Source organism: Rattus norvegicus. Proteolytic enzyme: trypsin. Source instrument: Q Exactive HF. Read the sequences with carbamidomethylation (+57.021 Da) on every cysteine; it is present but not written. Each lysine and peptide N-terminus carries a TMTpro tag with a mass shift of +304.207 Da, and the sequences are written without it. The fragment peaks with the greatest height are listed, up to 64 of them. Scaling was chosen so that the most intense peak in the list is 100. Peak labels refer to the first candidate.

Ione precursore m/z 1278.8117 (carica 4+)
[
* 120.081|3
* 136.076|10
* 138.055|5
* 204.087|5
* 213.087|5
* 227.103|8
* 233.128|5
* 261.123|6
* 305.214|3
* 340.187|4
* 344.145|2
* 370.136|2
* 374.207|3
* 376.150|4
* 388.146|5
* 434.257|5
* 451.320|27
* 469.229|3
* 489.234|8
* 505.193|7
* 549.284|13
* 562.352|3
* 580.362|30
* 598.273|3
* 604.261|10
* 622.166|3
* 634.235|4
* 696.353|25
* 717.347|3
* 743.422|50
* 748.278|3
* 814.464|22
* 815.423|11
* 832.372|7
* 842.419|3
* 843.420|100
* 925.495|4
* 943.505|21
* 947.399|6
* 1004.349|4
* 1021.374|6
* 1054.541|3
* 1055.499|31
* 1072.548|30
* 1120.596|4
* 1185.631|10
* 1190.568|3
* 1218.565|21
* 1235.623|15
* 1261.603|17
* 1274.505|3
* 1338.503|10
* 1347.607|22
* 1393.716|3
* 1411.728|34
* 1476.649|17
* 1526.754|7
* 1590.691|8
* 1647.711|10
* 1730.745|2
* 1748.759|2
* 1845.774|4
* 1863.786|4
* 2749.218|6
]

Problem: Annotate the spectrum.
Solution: b4 843.42; y3 743.42; y9 1411.73; b6 1055.50; y6 1072.55; y2 580.36; y1 451.32; b3 696.35; y4 814.46; b8 1347.61; b7 1218.57; y5 943.51; b9 1476.65; b2 549.28; a4 815.42; internal PYLDD 604.26; immonium Y 136.08; y7 1185.63; b11 1647.71; internal DPYL 489.23; internal PE 227.10; b10 1590.69; internal PDYE 505.19; y10 1526.75; internal PY 261.12; y20 2749.22; internal PD 213.09; internal NGTD 388.15; internal PY-CO 233.13; b1 434.26; internal PDYEE 634.24; internal PDY 376.15; internal PEI 340.19; b13 1863.79; b13-H2O 1845.77; y5-H2O 925.50; a7 1190.57; y2-H2O 562.35; y9-H2O 1393.72; internal PEIE 469.23; internal PDYEEN 748.28; internal PEIEE 598.27; internal PYL 374.21; internal PYLDDI 717.35; y6-H2O 1054.54; cleaved tag 305.21; immonium F 120.08; internal LDD 344.15; b12-H2O 1730.75; b12 1748.76

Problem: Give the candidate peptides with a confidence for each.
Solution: EDFFPDYEENGTDLSGAGDPYLDDIDDEM(ox)DPEIEEAYEK [high]

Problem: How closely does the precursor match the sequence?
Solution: m/z (calc) = 1278.8125; error = -0.7 ppm.